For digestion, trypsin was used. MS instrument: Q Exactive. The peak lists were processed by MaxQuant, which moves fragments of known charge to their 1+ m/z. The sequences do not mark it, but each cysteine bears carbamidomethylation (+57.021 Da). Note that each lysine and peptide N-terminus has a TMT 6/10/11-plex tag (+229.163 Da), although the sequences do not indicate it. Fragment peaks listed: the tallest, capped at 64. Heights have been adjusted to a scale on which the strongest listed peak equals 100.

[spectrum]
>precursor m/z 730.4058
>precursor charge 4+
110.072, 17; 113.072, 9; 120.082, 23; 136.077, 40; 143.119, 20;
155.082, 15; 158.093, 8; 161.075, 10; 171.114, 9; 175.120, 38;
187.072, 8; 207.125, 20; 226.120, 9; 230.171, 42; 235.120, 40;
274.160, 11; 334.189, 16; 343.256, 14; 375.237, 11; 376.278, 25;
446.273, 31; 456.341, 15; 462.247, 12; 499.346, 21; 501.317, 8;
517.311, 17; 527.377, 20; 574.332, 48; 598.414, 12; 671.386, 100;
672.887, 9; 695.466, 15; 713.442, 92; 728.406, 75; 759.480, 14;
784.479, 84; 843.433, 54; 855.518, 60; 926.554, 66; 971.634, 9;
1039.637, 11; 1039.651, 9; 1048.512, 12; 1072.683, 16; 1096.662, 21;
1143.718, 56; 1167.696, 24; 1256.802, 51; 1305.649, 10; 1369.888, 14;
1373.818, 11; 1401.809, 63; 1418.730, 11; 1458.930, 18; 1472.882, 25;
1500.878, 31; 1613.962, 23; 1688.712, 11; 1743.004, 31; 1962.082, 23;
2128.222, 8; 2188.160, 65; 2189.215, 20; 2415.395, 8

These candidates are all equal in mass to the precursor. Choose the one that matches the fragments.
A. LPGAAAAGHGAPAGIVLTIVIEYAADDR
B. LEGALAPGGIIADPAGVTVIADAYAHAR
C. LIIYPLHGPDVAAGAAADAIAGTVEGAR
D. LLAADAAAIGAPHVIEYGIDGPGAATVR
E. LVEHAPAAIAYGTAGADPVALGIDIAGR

Choose D, LLAADAAAIGAPHVIEYGIDGPGAATVR. Count of matched b and y ions: 2 for A, 4 for B, 4 for C, 25 for D and 2 for E.

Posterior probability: 99%
Assigned peaks:
mz,ion
671.386,y7+
713.442,b5+
784.479,b6+
728.406,y8+
926.554,b8+
2188.160,y23-H2O+
1401.809,b13+
855.518,b7+
843.433,y9+
574.332,y6+
230.171,intact tag
235.120,int. PH
136.077,Y immonium
175.120,y1+
1500.878,b14+
1743.004,b16+
446.273,y4+
1472.882,a14+
1167.696,b11+
1613.962,b15+
1096.662,b10+
207.125,int. PH-CO
527.377,b3+
143.119,int. IG-CO
110.072,H immonium
517.311,y5+
334.189,int. PHV
456.341,b2+
155.082,int. GP
343.256,b1+
598.414,b4+
1373.818,a13+
375.237,y3+
1039.637,b9+
1418.730,y14+
1305.649,y13+
226.120,int. GAP
171.114,int. IG
187.072,int. AD
158.093,y1-NH3+